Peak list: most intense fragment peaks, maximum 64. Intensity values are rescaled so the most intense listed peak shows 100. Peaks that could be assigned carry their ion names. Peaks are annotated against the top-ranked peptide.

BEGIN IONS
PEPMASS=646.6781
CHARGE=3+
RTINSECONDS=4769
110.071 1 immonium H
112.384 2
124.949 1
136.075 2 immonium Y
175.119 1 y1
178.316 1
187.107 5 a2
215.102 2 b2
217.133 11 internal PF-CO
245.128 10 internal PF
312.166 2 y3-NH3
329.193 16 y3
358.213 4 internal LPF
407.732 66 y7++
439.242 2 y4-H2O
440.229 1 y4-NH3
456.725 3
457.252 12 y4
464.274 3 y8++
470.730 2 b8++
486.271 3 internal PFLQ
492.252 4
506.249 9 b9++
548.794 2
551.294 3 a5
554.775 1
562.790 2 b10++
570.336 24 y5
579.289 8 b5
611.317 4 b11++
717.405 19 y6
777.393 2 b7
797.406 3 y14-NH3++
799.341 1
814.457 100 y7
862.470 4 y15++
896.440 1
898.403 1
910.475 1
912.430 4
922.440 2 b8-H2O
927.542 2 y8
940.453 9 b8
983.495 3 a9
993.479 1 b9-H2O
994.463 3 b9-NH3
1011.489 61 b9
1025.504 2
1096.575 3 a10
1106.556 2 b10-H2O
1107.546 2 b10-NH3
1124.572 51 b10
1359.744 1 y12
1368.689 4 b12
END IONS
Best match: DVLNHPTYALPFLQPGR
Confidence: 99%
Modified residues: none | Elemental formula: C90H136N24O24 | Calculated monoisotopic mass: 1937.0159 Da | Precursor error: -1.8 ppm | Backbone bonds with an ion: 11 of 16 | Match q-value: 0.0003 | Neutral mass: 1937.012 Da

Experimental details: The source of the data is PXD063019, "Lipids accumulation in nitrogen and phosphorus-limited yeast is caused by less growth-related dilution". Organisms in this study: Yarrowia lipolytica and Rhodotorula toruloides. Experimental condition: strain: IFO0880; material: cells; method: label-free data-dependent acquisition, Orbitrap Fusion Lumos. Digestion was done with trypsin. Peptides were fragmented with HCD.